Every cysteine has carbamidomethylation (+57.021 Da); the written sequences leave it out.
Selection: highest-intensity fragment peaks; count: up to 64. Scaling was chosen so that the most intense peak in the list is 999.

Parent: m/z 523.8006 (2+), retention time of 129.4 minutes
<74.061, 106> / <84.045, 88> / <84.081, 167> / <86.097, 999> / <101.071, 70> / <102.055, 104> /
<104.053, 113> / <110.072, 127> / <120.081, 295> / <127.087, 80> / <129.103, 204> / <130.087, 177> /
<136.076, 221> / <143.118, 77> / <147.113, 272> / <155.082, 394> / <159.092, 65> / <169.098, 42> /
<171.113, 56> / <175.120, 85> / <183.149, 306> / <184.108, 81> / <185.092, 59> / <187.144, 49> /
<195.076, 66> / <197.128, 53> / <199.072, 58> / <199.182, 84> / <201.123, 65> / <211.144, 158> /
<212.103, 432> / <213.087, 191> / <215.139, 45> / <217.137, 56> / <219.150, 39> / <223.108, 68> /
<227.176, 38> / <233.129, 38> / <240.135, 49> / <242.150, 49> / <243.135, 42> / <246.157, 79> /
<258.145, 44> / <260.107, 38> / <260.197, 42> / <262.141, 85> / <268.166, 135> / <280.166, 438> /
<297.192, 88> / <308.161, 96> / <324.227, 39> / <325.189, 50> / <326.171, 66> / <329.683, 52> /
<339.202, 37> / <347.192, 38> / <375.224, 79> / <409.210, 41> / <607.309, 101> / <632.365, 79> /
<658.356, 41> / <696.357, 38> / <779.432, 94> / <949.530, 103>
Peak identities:
86.097: Imm-L/I
155.082: b2
120.081: Imm-F
147.113: y1
129.103: y1-H2O
130.087: y1-NH3
84.081: Imm-K-NH3
268.166: b3
949.530: y9
779.432: y7
262.141: y2
127.087: a2
632.365: y6
375.224: y3
240.135: internal-GSI-H2O
258.145: internal-GSI
Call: PGLFGSILDK [high, 99%]
Modifications: none
Theoretical neutral mass: 1045.5808 Da
Error: +5.6 ppm
Share of listed intensity explained: 42%
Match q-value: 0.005
Measured neutral mass: 1045.587 Da
Order not shown by the fragments: G5-I7

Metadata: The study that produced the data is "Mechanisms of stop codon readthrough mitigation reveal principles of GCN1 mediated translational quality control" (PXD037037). Organisms in this study: Caenorhabditis elegans and Homo sapiens. The protease used was trypsin. The peptide ions were fragmented by HCD; the mass spectrometer was Q Exactive HF.